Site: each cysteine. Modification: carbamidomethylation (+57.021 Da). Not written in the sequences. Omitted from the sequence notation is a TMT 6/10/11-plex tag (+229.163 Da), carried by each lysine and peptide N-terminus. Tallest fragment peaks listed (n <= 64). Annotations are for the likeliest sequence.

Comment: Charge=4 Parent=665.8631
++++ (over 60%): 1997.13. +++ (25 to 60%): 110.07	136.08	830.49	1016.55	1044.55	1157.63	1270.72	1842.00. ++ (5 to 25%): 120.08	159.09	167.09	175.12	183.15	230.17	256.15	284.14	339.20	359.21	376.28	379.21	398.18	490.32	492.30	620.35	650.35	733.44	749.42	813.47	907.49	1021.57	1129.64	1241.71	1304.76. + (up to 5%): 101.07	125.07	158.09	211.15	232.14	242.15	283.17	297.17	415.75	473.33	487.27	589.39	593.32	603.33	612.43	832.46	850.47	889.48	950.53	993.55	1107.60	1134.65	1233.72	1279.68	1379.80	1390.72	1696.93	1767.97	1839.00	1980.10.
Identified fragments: 101.07 = immonium Q | 110.07 = immonium H | 120.08 = immonium F | 136.08 = immonium Y | 158.09 = y1-NH3 | 159.09 = immonium W | 175.12 = y1 | 183.15 = internal-IP-CO | 211.15 = internal-IP | 230.17 = whole tag | 232.14 = y2 | 242.15 = internal-LQ | 256.15 = internal-PW-CO | 284.14 = internal-PW | 297.17 = b3^2 | 339.20 = internal-PLQ | 359.21 = b1 | 379.21 = y3 | 398.18 = internal-PWN | 415.75 = y7^2 | 492.30 = y4 | 593.32 = b3 | 603.33 = y5-NH3 | 620.35 = y5 | 650.35 = b4 | 733.44 = y6 | 749.42 = b5 | 813.47 = y7-NH3 | 830.49 = y7 | 832.46 = b6-H2O | 850.47 = b6 | 889.48 = b7-H2O | 907.49 = b7 | 993.55 = y8 | 1016.55 = a8 | 1044.55 = b8 | 1107.60 = y9 | 1129.64 = a9 | 1157.63 = b9 | 1270.72 = b10 | 1390.72 = y11
Best hit: EPHGVTGHIIPWNYPLQIFGR (prob. 0.99)
PTMs: only the fixed ones | Monoisotopic mass: 2659.4226 Da | Precursor error: +0.3 ppm | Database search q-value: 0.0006 | Protein match: Aldehyde dehydrogenase family protein (H16_A0745, Q0KDM8) | Position in protein: 137-157 | Organism: Cupriavidus necator | Observed mass: 2659.423 Da

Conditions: organism=Cupriavidus necator H16. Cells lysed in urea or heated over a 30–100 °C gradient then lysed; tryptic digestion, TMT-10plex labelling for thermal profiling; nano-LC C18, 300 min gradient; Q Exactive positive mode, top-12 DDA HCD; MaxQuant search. Recorded for this sample: strain: H16; material: cells. Digestion protease: trypsin. Note that the instrument was Q Exactive. Multiply charged fragments may be listed at their singly charged m/z, since the data were charge-deconvoluted.